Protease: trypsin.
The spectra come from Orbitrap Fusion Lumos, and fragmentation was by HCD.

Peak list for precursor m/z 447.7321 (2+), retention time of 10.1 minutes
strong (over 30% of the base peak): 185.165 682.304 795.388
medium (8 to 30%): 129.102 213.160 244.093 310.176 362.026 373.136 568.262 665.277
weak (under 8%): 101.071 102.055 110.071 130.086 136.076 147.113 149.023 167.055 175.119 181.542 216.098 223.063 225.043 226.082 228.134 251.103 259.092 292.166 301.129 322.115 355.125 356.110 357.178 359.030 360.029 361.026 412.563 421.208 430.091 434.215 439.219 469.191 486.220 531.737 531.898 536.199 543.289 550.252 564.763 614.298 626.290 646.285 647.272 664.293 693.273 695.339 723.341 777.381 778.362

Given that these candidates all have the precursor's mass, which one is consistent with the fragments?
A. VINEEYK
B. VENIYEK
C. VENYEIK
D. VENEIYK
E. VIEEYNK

A. Match counts for b and y ions: 7 for A, 3 for B, 2 for C, 3 for D and 4 for E.

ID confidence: firm
Annotated peaks: imm E 102.055, y1-H2O 129.102, y1-NH3 130.086, imm Y 136.076, y1 147.113, a2 185.165, b2 213.160, int. NE-CO 216.098, int. NE-H2O 226.082, int. IN 228.134, int. NE 244.093, int. EE 259.092, y2-H2O 292.166, y2 310.176, int. NEE-H2O 355.125, int. INE 357.178, int. NEE 373.136, y3-H2O 421.208, y3 439.219, int. INEE 486.220, int. NEEY 536.199, y4-H2O 550.252, y4 568.262, y5-H2O 664.293, y5-NH3 665.277, y5 682.304, y6-H2O 777.381, y6-NH3 778.362, y6 795.388